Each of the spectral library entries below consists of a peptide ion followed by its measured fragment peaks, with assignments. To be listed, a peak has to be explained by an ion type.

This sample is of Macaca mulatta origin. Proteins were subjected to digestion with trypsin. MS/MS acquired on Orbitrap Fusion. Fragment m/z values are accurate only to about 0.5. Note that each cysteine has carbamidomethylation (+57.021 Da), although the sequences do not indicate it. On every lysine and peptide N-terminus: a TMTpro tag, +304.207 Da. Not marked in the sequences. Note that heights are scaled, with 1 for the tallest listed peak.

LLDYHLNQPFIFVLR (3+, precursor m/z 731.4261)
{473.77, 0.248} (b5^2+)
{530.30, 0.134} (b6^2+)
{534.36, 0.059} (y4)
{587.36, 0.167} (b7^2+)
{646.42, 1.000} (b3)
{647.43, 0.188} (y5)
{651.39, 0.439} (b8^2+)
{692.42, 0.071} (y11^2+)
{809.45, 0.186} (b4)
{810.44, 0.058} (b4 isotope)
{891.58, 0.616} (y7)
{892.51, 0.142} (y7 isotope)
{946.57, 0.051} (b5)
{1019.59, 0.134} (y8)
{1133.69, 0.305} (y9)
{1134.70, 0.115} (y9 isotope)
{1246.78, 0.141} (y10)
{1247.79, 0.092} (y10 isotope)
Certainty: 99%

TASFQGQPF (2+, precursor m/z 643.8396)
{263.10, 0.212} (y2)
{559.25, 0.025} (y5-17)
{564.29, 0.022} (b3)
{634.78, 0.045} (p-18^2+)
{711.36, 0.035} (b4)
{839.35, 0.038} (b5)
{1024.54, 1.000} (b7)
{1025.55, 0.236} (b7 isotope)
Certainty: 99%